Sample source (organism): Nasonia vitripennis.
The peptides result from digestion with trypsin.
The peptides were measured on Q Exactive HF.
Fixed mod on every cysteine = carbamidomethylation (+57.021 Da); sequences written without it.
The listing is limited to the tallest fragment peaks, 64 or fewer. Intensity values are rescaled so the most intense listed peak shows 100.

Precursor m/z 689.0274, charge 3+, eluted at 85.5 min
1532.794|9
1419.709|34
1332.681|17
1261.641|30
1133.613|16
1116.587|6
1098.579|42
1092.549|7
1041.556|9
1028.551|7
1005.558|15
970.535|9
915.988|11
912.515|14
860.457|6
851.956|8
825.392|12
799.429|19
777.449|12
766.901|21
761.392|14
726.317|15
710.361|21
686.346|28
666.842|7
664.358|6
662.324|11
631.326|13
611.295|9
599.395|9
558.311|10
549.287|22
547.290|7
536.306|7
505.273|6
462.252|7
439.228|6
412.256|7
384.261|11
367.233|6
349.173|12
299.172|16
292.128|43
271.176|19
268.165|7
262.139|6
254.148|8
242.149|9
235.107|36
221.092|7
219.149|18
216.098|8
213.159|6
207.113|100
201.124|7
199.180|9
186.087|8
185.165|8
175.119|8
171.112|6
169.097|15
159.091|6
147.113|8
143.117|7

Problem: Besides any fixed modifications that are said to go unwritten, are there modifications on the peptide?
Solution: Modifications to report: none.

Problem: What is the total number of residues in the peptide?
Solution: It contains 20 residues.

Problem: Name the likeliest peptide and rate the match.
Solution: AYGAGLLSAYGELLHSLSDK
Conf.: 99%

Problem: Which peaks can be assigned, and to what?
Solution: 147.11 y1; 262.14 y2; 349.17 y3; 462.25 y4; 549.29 y5; 686.35 y6; 799.43 y7; 912.52 y8; 1041.56 y9; 1098.58 y10; 1261.64 y11; 631.33 y11(2+); 1332.68 y12; 666.84 y12(2+); 1419.71 y13; 710.36 y13(2+); 1532.79 y14; 766.90 y14(2+); 851.96 y16(2+); 915.99 y18(2+); 235.11 b2; 292.13 b3; 207.11 a2; 143.12 internal GL-CO; 171.11 internal GL; 186.09 internal GAG; 201.12 internal LS; 221.09 internal YG; 242.15 internal AGL; 299.17 internal GAGL

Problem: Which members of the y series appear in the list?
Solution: y1, y2, y3, y4, y5, y6, y7, y8, y9, y10, y11, y12, y13, y14, y16 and y18.

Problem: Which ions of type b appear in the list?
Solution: b2 and b3.

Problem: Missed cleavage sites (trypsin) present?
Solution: It has none.

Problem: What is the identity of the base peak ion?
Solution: The peak at m/z 207.113 comes from a2, that is, the first 2 residues (AY), charge 1+, minus CO.